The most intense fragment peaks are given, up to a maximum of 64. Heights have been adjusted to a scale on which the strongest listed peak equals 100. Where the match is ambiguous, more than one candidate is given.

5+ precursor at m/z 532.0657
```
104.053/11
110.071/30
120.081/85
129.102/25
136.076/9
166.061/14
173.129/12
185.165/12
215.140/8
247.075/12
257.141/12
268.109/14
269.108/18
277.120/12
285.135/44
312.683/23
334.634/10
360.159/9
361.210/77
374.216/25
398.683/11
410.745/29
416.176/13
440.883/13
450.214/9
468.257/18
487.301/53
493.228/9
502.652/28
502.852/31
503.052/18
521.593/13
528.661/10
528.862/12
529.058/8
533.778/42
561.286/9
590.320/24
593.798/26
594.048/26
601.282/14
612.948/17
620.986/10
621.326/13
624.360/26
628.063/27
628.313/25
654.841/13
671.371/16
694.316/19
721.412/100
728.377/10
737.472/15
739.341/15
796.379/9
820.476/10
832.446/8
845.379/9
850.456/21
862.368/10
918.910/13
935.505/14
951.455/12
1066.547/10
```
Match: FHMHDKYNKFEIMDVPHLQAR [confident, 99%]
Molecular formula: C120H178N34O31S2 | Calculated monoisotopic mass: 2655.2839 Da | Mass error: +3.1 ppm | Share of listed intensity explained: 74% | Cleavages seen: 16 of 20 | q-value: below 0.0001 | Species: Methanococcus maripaludis | Order not shown by the fragments: Y7-K9, Q19-R21
Assigned peaks: 374.216 is y3, 487.301 is y4, 624.360 is y5, 312.683 is y5 2+, 721.412 is y6, 361.210 is y6 2+, 820.476 is y7, 410.745 is y7 2+, 935.505 is y8, 468.257 is y8 2+, 1066.547 is y9, 533.778 is y9 2+, 590.320 is y10 2+, 654.841 is y11 2+, 728.377 is y12 2+, 620.986 is y15 3+, 502.652 is y20 5+, 285.135 is b2, 416.176 is b3, 277.120 is b4 2+, 334.634 is b5 2+, 398.683 is b6 2+, 601.282 is b9 2+, 450.214 is b10 3+, 739.341 is b11 2+, 493.228 is b11 3+, 918.910 is b14 2+, 612.948 is b14 3+, 257.141 is a2, 528.661 is parent-NH3 5+, 247.075 is internal-MD, 269.108 is internal-HM, 360.159 is internal-IMD, 104.053 is imm(M), 110.071 is imm(H), 120.081 is imm(F), 136.076 is imm(Y), 502.852 is y20 5+ iso1, 503.052 is y20 5+ iso2, 528.862 is parent-NH3 5+ iso1, 529.058 is parent-NH3 5+ iso2, 621.326 is y15 3+ iso1

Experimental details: Species in the dataset: Nitratidesulfovibrio vulgaris str. Hildenborough and Methanococcus maripaludis S2. Protease: trypsin. MS/MS on Orbitrap Exploris 480, fragmentation by HCD.